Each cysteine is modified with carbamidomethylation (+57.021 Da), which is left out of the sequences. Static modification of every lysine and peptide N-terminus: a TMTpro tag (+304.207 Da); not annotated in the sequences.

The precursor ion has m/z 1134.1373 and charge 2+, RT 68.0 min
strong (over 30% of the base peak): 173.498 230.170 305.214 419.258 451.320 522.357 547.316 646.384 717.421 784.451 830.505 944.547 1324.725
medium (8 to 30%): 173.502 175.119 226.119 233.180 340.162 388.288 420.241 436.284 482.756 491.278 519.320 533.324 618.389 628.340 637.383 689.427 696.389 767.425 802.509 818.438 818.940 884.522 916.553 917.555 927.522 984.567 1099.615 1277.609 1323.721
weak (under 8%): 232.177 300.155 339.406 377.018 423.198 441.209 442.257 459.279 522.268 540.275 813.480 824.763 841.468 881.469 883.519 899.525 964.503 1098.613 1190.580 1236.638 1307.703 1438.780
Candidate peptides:
  NQVALNPQNTVFDAK - secure, 99%
Calculated monoisotopic mass: 2266.2567 Da
Precursor error: +1.5 ppm
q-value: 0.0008
Source protein: Heat shock 70 kDa protein 1B (Hspa1b, P0DMW1)
Order not fixed by the main ion series: P7-Q8
Identified fragments:
ion	m/z
PQ internal	226.119
whole tag	305.214
NPQ internal	340.162
b(1)	419.258
PQNT internal	441.209
y(1)	451.320
a(2)	519.320
y(2)	522.357
PQNTV internal	540.275
b(2)	547.316
a(3)	618.389
y(3)	637.383
b(3)	646.384
a(4)	689.427
b(4)	717.421
y(4)-NH3	767.425
y(4)	784.451
a(5)	802.509
b(5)-NH3	813.480
b(5)	830.505
y(5)	883.519
a(6)	916.553
a(6) M+1	917.555
b(6)-NH3	927.522
b(6)	944.547
y(6)	984.567
y(7)	1098.613
y(9)	1323.721

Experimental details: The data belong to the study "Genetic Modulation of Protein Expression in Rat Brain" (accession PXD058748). Origin (species): Rattus norvegicus. Sample conditions: material: whole brain. Digestion was done with trypsin. Instrument and fragmentation method: Orbitrap Fusion, HCD.